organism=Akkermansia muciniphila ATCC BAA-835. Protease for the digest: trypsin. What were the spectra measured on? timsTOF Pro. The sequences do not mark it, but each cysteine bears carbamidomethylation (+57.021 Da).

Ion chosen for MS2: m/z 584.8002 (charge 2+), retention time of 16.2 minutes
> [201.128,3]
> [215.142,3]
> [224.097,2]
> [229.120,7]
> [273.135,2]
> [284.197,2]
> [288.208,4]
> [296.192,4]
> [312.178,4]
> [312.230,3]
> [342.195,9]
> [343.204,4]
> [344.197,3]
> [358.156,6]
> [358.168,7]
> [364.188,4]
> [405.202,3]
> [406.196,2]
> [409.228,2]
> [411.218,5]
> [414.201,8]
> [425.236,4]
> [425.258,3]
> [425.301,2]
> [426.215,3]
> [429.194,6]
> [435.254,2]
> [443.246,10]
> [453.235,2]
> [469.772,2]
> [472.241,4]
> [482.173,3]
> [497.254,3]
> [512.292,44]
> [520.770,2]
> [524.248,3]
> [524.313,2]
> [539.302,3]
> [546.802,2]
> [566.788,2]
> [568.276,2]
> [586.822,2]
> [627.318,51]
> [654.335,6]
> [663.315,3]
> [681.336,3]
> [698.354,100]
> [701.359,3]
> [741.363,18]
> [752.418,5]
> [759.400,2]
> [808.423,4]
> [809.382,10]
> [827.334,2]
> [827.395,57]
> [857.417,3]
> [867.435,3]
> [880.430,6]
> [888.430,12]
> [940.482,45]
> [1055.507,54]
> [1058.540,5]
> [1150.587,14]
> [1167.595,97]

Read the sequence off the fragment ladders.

A neutral mass of 1167.586 Da follows from the precursor at m/z 584.8002 with charge 2+.

y series, C-terminal end first, starting from the mass of water plus a proton (19.018):
y2 312.178: +293.160 = a gap consistent with H + R
y3 425.258: +113.080 = L/I
y4 512.292: +87.034 = S
y5 627.318: +115.026 = D
y6 698.354: +71.036 = A
y7 827.395: +129.041 = E
y8 940.482: +113.087 = L/I
y9 1055.507: +115.025 = D
Last y ion to whole peptide (MH+): 113.09 = L/I

Series: b; read from: N-terminus; start: a proton (1.007):
b2 229.120: +228.113 = a gap consistent with D + L/I, or E + V, or M + P
b? 857.417: +628.297 = an unresolved gap
Step from the last b ion to MH+ less water: 293.17 = a gap consistent with H + R

Putting the steps together: LDLEADSL[gap 293.160]. This is not a full sequence. L = Leu or Ile.

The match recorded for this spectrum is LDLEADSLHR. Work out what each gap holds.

- HR: calculated 293.160, observed 293.160
Peptide mass: 1167.588 Da (calculated).

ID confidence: 99%
Ions assigned: y2 = 312.178 | y3 = 425.258 | y4 = 512.292 | y5 = 627.318 | y6 = 698.354 | y7 = 827.395 | y7(2+) = 414.201 | y8 = 940.482 | y9 = 1055.507 | b2 = 229.120 | b8 = 857.417 | y6-NH3 = 681.336 | y7-H2O = 809.382 | y7-H2O(2+) = 405.202 | b4-H2O = 453.235 | internal-DLEA = 429.194